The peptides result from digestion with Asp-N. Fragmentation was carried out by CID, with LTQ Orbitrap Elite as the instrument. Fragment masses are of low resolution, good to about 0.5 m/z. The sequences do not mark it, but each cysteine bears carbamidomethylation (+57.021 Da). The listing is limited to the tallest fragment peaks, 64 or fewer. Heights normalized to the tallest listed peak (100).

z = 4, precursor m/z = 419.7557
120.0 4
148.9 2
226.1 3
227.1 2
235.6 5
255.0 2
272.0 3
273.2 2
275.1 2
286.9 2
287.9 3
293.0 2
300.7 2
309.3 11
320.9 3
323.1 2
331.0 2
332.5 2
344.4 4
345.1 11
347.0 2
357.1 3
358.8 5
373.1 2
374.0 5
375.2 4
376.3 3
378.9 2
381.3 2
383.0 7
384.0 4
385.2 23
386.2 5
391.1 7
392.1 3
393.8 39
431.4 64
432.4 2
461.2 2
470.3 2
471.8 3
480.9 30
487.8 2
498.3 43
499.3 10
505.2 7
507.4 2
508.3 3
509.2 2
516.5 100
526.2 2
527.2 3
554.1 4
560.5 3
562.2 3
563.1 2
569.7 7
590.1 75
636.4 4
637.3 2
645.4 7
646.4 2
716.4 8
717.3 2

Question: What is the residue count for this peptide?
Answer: It contains 14 residues.

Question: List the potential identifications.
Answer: DRLLFAVPKKGRLY
Probability: 99%

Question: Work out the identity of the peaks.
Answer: y4 508.3, y5 636.4, y7++ 431.4, y8++ 480.9, y9++ 516.5, y10++ 590.1, y10+++ 393.8, b2 272.0, b3 385.2, b4 498.3, b5 645.4, b6 716.4, imm(F) 120.0, b3 iso1 386.2, b4 iso1 499.3, y5 iso1 637.3, b6 iso1 717.3

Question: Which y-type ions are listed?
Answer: y4, y5, y7, y8, y9 and y10.

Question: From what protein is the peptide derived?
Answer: ATP phosphoribosyltransferase (his1, P40373), residues 9 to 22.